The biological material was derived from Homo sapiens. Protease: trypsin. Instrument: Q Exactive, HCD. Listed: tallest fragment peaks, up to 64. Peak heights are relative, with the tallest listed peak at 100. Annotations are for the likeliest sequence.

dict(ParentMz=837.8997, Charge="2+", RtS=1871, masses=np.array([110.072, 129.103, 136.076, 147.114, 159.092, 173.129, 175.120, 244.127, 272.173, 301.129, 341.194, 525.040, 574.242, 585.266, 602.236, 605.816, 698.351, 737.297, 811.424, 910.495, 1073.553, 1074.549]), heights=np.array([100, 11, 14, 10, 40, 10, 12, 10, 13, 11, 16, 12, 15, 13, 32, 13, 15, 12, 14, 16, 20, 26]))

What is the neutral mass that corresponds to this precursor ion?
By the relation M = (m/z − 1.00728) × 2, M is 1673.785 Da.

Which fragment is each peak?
y1 +K	147.11
y3 +GH	341.19
y5 +DE	585.27
y6 +L	698.35
y7 +I	811.42
y8 +V	910.50
y9 +Y	1073.55
y10++ +H	605.82
b4	602.24
y1-H2O	129.10
a4	574.24
int HY	301.13
imm(H)	110.07
imm(Y)	136.08
imm(W)	159.09
y9 M+1	1074.55

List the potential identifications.
YDWHYVILDEGHK
Chance of being right: 0.99
Other candidates: -

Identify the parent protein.
DNA excision repair protein ERCC-6 (ERCC6, Q03468), residues 638 to 650.

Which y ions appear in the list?
y1, y3, y5, y6, y7, y8, y9 and y10.

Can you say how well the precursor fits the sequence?
Theory gives m/z 837.8992; the error is then +0.6 ppm.